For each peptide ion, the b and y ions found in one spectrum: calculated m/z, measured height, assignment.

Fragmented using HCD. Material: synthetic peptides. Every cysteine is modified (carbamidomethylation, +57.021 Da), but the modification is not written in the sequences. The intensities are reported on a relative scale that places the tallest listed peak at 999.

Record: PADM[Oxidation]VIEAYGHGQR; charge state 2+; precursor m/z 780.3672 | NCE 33
- 169.097 102 = b2
- 175.119 128 = y1
- 284.124 349 = b3
- 303.178 28 = y2
- 360.199 154 = y3
- 431.159 450 = b4
- 497.258 95 = y4
- 515.757 22 = y9^2
- 530.228 296 = b5
- 554.279 308 = y5
- 565.291 23 = y10^2
- 638.809 28 = y11^2
- 643.312 69 = b6
- 696.322 62 = y12^2
- 717.343 289 = y6
- 731.841 26 = y13^2
- 772.355 63 = b7
- 788.380 535 = y7
- 843.392 34 = b8
- 917.422 923 = y8
- 1030.506 999 = y9
- 1129.575 341 = y10
- 1200.535 15 = b11
- 1276.610 33 = y11
- 1391.637 75 = y12
- 1462.674 30 = y13

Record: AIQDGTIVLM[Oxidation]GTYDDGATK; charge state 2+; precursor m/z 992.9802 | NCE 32
- 147.113 198 = y1
- 185.128 510 = b2
- 248.160 570 = y2
- 313.187 386 = b3
- 319.198 36 = y3
- 376.219 531 = y4
- 428.214 280 = b4
- 491.246 600 = y5
- 537.724 93 = y10^2
- 586.283 603 = b6
- 594.266 49 = y11^2
- 606.273 250 = y6
- 699.367 126 = b7
- 769.336 377 = y7
- 798.436 19 = b8
- 870.384 210 = y8
- 900.920 77 = y17^2
- 927.405 999 = y9
- 1074.441 758 = y10
- 1187.525 982 = y11
- 1286.593 663 = y12
- 1399.677 288 = y13
- 1557.746 32 = y15
- 1672.773 340 = y16

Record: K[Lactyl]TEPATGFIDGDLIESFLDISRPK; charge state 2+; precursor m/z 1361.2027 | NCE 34
- 147.113 123 = y1
- 244.166 181 = y2
- 302.171 566 = b2
- 400.267 117 = y3
- 431.214 688 = b3
- 487.299 476 = y4
- 599.304 172 = b5
- 600.383 999 = y5
- 715.410 405 = y6
- 828.494 235 = y7
- 904.441 93 = b8
- 975.562 188 = y8
- 1062.055 132 = y19^2
- 1062.594 615 = y9
- 1146.099 291 = y21^2
- 1191.637 850 = y10
- 1304.721 406 = y11
- 1417.805 439 = y12
- 1589.853 794 = y14
- 1704.880 487 = y15
- 1817.964 244 = y16

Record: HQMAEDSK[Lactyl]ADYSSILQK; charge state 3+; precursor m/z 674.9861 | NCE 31
- 138.089 9 = y2^2
- 147.113 721 = y1
- 266.125 776 = b2
- 275.171 363 = y2
- 388.255 999 = y3
- 397.165 262 = b3
- 400.156 13 = b7^2
- 419.737 10 = y7^2
- 468.202 467 = b4
- 500.214 83 = b8^2
- 501.340 172 = y4
- 535.732 65 = b9^2
- 588.372 617 = y5
- 593.246 103 = b10^2
- 597.245 200 = b5
- 674.777 90 = b11^2
- 712.272 479 = b6
- 718.293 7 = b12^2
- 799.304 667 = b7
- 818.351 223 = b14^2
- 838.467 677 = y7
- 938.923 13 = b16^2
- 953.494 679 = y8
- 999.420 336 = b8
- 1024.531 911 = y9
- 1070.457 57 = b9
- 1185.484 240 = b10
- 1224.647 64 = y10